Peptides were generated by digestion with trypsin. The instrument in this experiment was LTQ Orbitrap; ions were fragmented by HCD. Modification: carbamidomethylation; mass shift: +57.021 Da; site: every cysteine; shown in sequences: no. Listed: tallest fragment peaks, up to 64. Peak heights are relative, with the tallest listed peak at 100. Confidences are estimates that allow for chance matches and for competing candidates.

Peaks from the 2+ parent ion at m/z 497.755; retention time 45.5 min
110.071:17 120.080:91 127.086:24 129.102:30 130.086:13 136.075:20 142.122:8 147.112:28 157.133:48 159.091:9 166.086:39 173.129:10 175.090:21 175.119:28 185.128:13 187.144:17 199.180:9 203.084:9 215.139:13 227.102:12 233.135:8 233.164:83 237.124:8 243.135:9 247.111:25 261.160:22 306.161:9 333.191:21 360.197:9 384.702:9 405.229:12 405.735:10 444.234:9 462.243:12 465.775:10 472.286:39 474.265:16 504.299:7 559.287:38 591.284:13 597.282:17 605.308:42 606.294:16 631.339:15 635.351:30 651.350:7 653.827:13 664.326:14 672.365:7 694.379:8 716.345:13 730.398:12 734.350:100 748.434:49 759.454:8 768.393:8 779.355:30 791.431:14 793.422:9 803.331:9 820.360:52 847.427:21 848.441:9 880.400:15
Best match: FLEMAVER (99%)
Formula: C44H71N11O13S | Theoretical neutral mass: 993.4954 Da | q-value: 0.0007 | Neutral mass: 993.495 Da
Peaks accounted for: y6 = 734.350 | immonium F = 120.080 | a2 = 233.164 | y5 = 605.308 | y1 = 175.119 | b2 = 261.160 | y7 = 847.427 | y4 = 474.265 | y6-H2O = 716.345